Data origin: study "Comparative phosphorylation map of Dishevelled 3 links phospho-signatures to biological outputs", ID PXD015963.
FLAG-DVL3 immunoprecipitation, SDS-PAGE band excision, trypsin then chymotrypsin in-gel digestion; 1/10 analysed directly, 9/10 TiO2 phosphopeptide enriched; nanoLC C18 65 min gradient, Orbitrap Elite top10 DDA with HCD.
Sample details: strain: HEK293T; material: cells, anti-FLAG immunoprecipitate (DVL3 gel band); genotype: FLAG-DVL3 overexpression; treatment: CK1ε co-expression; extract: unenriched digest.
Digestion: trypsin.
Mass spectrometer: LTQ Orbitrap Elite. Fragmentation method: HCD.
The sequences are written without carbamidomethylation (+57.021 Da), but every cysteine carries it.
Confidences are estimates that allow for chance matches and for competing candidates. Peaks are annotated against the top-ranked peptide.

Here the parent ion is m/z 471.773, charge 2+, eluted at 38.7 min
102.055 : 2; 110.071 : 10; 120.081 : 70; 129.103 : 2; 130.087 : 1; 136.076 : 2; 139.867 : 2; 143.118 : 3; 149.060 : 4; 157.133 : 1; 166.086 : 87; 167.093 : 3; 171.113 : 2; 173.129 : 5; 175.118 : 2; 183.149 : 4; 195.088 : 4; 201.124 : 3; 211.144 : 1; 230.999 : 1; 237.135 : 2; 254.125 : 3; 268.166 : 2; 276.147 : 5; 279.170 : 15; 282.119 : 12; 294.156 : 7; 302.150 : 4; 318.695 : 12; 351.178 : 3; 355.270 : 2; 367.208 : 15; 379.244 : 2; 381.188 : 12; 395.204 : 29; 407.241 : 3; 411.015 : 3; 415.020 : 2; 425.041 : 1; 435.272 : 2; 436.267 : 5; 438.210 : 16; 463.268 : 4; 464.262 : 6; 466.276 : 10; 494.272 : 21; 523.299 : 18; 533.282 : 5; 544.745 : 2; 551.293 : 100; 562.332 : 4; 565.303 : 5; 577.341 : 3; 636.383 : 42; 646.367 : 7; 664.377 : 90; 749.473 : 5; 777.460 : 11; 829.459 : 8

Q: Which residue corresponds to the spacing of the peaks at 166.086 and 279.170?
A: They sit 113.084 apart, and that matches leucine or isoleucine (L/I) (residue mass 113.084).

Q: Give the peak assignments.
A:
m/z 166.086: y1 +F
m/z 279.170: y2 +I
m/z 829.459: y8
m/z 201.124: b2 +IS
m/z 395.204: b4 +GH
m/z 494.272: b5 +V
m/z 551.293: b6 +G
m/z 276.147: b6 2+
m/z 664.377: b7 +I
m/z 777.460: b8 +I
m/z 533.282: b6-H2O
m/z 646.367: b7-H2O
m/z 173.129: a2
m/z 367.208: a4
m/z 466.276: a5
m/z 523.299: a6
m/z 636.383: a7
m/z 143.118: int. GI-CO
m/z 167.093: int. GH-CO
m/z 171.113: int. GI
m/z 195.088: int. GH
m/z 237.135: int. HV
m/z 282.119: int. SGH
m/z 294.156: int. GHV
m/z 351.178: int. GHVG
m/z 381.188: int. SGHV
m/z 407.241: int. HVGI
m/z 110.071: Imm-H
m/z 120.081: Imm-F

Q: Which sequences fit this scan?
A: ISGHVGIIF
Confidence: 99%

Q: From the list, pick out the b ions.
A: b2, b4, b5, b6, b7 and b8.

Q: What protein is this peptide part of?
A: tRNA (34-2'-O)-methyltransferase regulator WDR6 (WDR6, Q9NNW5), residues 205 to 213.

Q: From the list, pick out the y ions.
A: y1, y2 and y8.